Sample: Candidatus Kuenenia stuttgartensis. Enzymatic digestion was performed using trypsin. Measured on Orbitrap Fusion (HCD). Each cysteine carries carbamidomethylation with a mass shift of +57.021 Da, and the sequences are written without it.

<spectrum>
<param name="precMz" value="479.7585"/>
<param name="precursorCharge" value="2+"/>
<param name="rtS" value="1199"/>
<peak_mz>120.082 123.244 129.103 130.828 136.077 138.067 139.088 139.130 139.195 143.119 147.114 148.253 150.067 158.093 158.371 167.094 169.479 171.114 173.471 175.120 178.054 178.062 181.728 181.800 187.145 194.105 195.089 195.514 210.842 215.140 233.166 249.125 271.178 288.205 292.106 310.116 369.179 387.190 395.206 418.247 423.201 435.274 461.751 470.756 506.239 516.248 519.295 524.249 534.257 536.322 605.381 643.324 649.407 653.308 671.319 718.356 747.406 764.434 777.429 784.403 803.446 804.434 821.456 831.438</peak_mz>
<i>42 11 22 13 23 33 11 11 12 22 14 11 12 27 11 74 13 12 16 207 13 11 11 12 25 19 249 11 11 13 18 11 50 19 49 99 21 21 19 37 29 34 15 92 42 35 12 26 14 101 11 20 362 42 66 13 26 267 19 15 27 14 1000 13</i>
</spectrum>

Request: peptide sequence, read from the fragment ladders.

Precursor record: m/z 479.7585 | charge 2+ | neutral mass 957.502 Da.

The y ions, taken from the C-terminus, build up from water plus a proton (19.018):
y1 175.120: +156.102 = R
y2 288.205: +113.085 = L/I
y3 435.274: +147.069 = F
y4 536.322: +101.048 = T
y5 649.407: +113.085 = L/I
y6 764.434: +115.027 = D
y7 821.456: +57.022 = G
Between the last y ion and the whole peptide (MH+): 137.05 = H

b series, read from the N-terminus, beginning at a proton (1.007):
b2 195.089: +194.082 = perhaps G + H (order unknown)
b3 310.116: +115.027 = D
b4 423.201: +113.085 = L/I
b5 524.249: +101.048 = T
b6 671.319: +147.070 = F
b7 784.403: +113.084 = L/I
Last b -> MH+ - H2O (whole peptide): 156.10 = R

The matching sequence is HGDLTFIR, which has a calculated mass of 957.503 Da. The mass differences alone cannot distinguish L from I.

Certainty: very strong, 99%
Assignments: 120.082 -> F immonium, 158.093 -> y1-NH3, 167.094 -> a2, 175.120 -> y1, 187.145 -> LT-CO internal, 195.089 -> b2, 215.140 -> LT internal, 249.125 -> TF internal, 271.178 -> y2-NH3, 288.205 -> y2, 292.106 -> b3-H2O, 310.116 -> b3, 387.190 -> GDLT internal, 395.206 -> a4, 418.247 -> y3-NH3, 423.201 -> b4, 435.274 -> y3, 470.756 -> parent-H2O++, 506.239 -> b5-H2O, 519.295 -> y4-NH3, 524.249 -> b5, 536.322 -> y4, 643.324 -> a6, 649.407 -> y5, 653.308 -> b6-H2O, 671.319 -> b6, 747.406 -> y6-NH3, 764.434 -> y6, 784.403 -> b7, 803.446 -> y7-H2O, 804.434 -> y7-NH3, 821.456 -> y7